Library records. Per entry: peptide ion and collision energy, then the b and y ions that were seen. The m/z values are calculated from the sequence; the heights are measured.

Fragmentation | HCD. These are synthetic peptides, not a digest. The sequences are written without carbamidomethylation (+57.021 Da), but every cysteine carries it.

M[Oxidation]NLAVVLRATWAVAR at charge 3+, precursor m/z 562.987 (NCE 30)
175.119 ... 8 "y(1)"
262.086 ... 23 "b(2)"
345.224 ... 2 "y(3)"
375.170 ... 19 "b(3)"
416.262 ... 3 "y(4)"
446.207 ... 3 "b(4)"
465.767 ... 3 "y(8)^2"
492.787 ... 1 "b(9)^2"
522.309 ... 8 "y(9)^2"
571.843 ... 33 "y(10)^2"
602.341 ... 4 "y(5)"
621.378 ... 53 "y(11)^2"
656.896 ... 100 "y(12)^2"
703.389 ... 2 "y(6)"
713.438 ... 43 "y(13)^2"
770.460 ... 16 "y(14)^2"
774.426 ... 2 "y(7)"

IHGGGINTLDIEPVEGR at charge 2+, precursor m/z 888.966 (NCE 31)
175.119 ... 10 "y(1)"
232.140 ... 28 "y(2)"
251.150 ... 100 "b(2)"
308.172 ... 22 "b(3)"
361.183 ... 6 "y(3)"
365.193 ... 7 "b(4)"
422.215 ... 20 "b(5)"
460.251 ... 2 "y(4)"
535.299 ... 18 "b(6)"
557.304 ... 67 "y(5)"
649.342 ... 8 "b(7)"
686.347 ... 18 "y(6)"
750.389 ... 7 "b(8)"
799.431 ... 45 "y(7)"
832.424 ... 63 "y(16)^2"
863.473 ... 6 "b(9)"
914.458 ... 26 "y(8)"
978.500 ... 14 "b(10)"
1027.542 ... 16 "y(9)"
1091.584 ... 5 "b(11)"
1128.589 ... 14 "y(10)"
1242.632 ... 28 "y(11)"
1355.717 ... 5 "y(12)"
1412.738 ... 8 "y(13)"
1469.759 ... 17 "y(14)"
1526.781 ... 88 "y(15)"
1545.791 ... 1 "b(15)"

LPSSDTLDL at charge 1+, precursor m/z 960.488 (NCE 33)
211.144 ... 53 "b(2)"
247.129 ... 13 "y(2)"
298.176 ... 37 "b(3)"
385.208 ... 20 "b(4)"
500.235 ... 82 "b(5)"
601.283 ... 100 "b(6)"
714.367 ... 20 "b(7)"
829.394 ... 89 "b(8)"
847.404 ... 62 "y(8)"

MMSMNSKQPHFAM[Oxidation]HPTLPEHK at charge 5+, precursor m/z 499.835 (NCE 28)
147.113 ... 38 "y(1)"
207.111 ... 5 "y(3)^2"
255.637 ... 3 "y(4)^2"
263.088 ... 17 "b(2)"
284.172 ... 44 "y(2)"
350.120 ... 6 "b(3)"
411.229 ... 100 "y(7)^2"
441.889 ... 4 "y(11)^3"
479.759 ... 6 "y(8)^2"
510.267 ... 49 "y(4)"
519.926 ... 6 "y(13)^3"
588.795 ... 11 "y(10)^2"
605.310 ... 9 "y(15)^3"
623.351 ... 23 "y(5)"
634.321 ... 31 "y(16)^3"
662.329 ... 18 "y(11)^2"
672.335 ... 45 "y(17)^3"
716.016 ... 19 "y(18)^3"
724.399 ... 16 "y(6)"
745.026 ... 24 "y(19)^3"
779.385 ... 17 "y(13)^2"
821.452 ... 17 "y(7)"

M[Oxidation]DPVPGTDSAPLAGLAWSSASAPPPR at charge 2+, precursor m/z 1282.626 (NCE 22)
263.070 ... 4 "b(2)"
272.172 ... 1 "y(2)"
360.122 ... 2 "b(3)"
369.224 ... 4 "y(3)"
459.191 ... 30 "b(4)"
466.277 ... 53 "y(4)"
537.314 ... 5 "y(5)"
624.346 ... 4 "y(6)"
695.383 ... 2 "y(7)"
714.313 ... 4 "b(7)"
782.416 ... 5 "y(8)"
829.340 ... 4 "b(8)"
869.448 ... 10 "y(9)"
916.372 ... 2 "b(9)"
987.409 ... 18 "b(10)"
1053.534 ... 100 "y(22)^2"
1055.527 ... 8 "y(10)"
1126.564 ... 8 "y(11)"
1151.595 ... 22 "y(24)^2"
1197.546 ... 2 "b(12)"
1239.648 ... 1 "y(12)"
1268.583 ... 7 "b(13)"
1296.670 ... 12 "y(13)"
1367.707 ... 5 "y(14)"
1438.688 ... 4 "b(15)"
1509.725 ... 3 "b(16)"
1577.844 ... 23 "y(16)"
1648.881 ... 2 "y(17)"
1695.805 ... 1 "b(17)"
1735.913 ... 3 "y(18)"
1850.940 ... 3 "y(19)"

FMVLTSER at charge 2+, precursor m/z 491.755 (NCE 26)
175.119 ... 4 "y(1)"
279.116 ... 49 "b(2)"
303.166 ... 1 "y(5)^2"
352.701 ... 3 "y(6)^2"
378.185 ... 16 "b(3)"
391.194 ... 7 "y(3)"
418.221 ... 2 "y(7)^2"
491.269 ... 71 "b(4)"
492.241 ... 41 "y(4)"
592.316 ... 1 "b(5)"
605.325 ... 54 "y(5)"
704.394 ... 100 "y(6)"
835.434 ... 10 "y(7)"

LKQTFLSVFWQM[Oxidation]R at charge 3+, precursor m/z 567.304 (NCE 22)
175.119 ... 14 "y(1)"
318.650 ... 22 "y(4)^2"
322.154 ... 15 "y(2)"
392.184 ... 61 "y(5)^2"
441.718 ... 9 "y(6)^2"
450.213 ... 33 "y(3)"
459.276 ... 17 "b(8)^2"
485.234 ... 9 "y(7)^2"
532.811 ... 11 "b(9)^2"
618.361 ... 10 "b(5)"
625.850 ... 10 "b(10)^2"
636.292 ... 100 "y(4)"
729.864 ... 8 "y(11)^2"
731.445 ... 15 "b(6)"
783.361 ... 97 "y(5)"
818.477 ... 24 "b(7)"
882.429 ... 9 "y(6)"
917.545 ... 40 "b(8)"
1064.614 ... 10 "b(9)"

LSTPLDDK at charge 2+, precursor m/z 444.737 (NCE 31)
147.113 ... 8 "y(1)"
201.123 ... 17 "b(2)"
245.629 ... 1 "y(4)^2"
262.140 ... 39 "y(2)"
294.155 ... 33 "y(5)^2"
302.171 ... 1 "b(3)"
344.679 ... 6 "y(6)^2"
377.167 ... 30 "y(3)"
399.224 ... 1 "b(4)"
490.251 ... 20 "y(4)"
587.304 ... 100 "y(5)"
688.351 ... 28 "y(6)"
775.383 ... 28 "y(7)"

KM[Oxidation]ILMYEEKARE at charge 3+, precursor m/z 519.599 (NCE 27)
148.060 ... 100 "y(1)"
316.672 ... 18 "y(5)^2"
375.199 ... 24 "y(3)"
462.725 ... 11 "y(7)^2"
503.294 ... 21 "y(4)"
584.787 ... 16 "y(9)^2"
632.336 ... 23 "y(5)"
633.346 ... 30 "b(5)"
641.329 ... 33 "y(10)^2"
705.368 ... 12 "b(11)^2"
714.847 ... 45 "y(11)^2"
761.379 ... 19 "y(6)"
796.410 ... 11 "b(6)"
924.442 ... 11 "y(7)"
925.452 ... 13 "b(7)"